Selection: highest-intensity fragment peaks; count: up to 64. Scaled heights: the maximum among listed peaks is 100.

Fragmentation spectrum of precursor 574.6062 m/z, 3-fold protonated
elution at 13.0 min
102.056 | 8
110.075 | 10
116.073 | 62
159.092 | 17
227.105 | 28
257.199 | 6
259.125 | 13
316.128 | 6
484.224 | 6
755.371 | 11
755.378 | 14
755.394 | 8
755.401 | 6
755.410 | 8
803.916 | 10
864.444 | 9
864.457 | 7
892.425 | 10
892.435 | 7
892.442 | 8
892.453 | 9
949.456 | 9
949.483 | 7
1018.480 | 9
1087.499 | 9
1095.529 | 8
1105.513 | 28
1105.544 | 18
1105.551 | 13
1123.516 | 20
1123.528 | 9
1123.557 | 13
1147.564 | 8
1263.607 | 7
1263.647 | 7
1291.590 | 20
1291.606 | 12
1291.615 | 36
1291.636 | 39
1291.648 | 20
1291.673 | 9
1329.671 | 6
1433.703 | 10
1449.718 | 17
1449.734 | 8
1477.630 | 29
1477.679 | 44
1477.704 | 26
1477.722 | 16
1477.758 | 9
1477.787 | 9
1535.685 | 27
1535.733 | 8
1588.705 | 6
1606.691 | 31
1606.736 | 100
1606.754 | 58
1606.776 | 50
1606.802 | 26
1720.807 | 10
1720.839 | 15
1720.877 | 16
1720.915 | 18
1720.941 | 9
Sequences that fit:
1) VPRSWEHGSSPAWEP | firm, 99%
Elemental formula: C78H108N22O23
Theoretical neutral mass: 1720.7958 Da
Error: +0.6 ppm
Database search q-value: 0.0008
Taxon: Homo sapiens
Residues the ladder does not order: V1-E6, P11-A12
Peak annotations: 484.224 = y9++ | 755.378 = b6 | 892.442 = b7 | 949.456 = b8 | 1123.528 = b10 | 1291.615 = b12 | 1477.704 = b13 | 1606.736 = b14 | 227.105 = y2-H2O | 1018.480 = b9-H2O | 1105.513 = b10-H2O | 1588.705 = b14-H2O | 864.444 = a7 | 1095.529 = a10 | 102.056 = imm(E) | 159.092 = imm(W)

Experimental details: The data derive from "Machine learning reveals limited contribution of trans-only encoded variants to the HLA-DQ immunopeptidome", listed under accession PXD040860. This one is from Homo sapiens. Experimental condition: run type: fraction series; strain: IHW09090; material: HLA-homozygous B lymphoblastoid cells; medium: RPMI with 15% fetal bovine serum and sodium pyruvate; extract: HLA-DQ-bound peptides (SPVL3 antibody affinity eluate); fraction: RP-HPLC fraction 20. Digestion enzyme: none used. Spectrometer: TripleTOF 5600.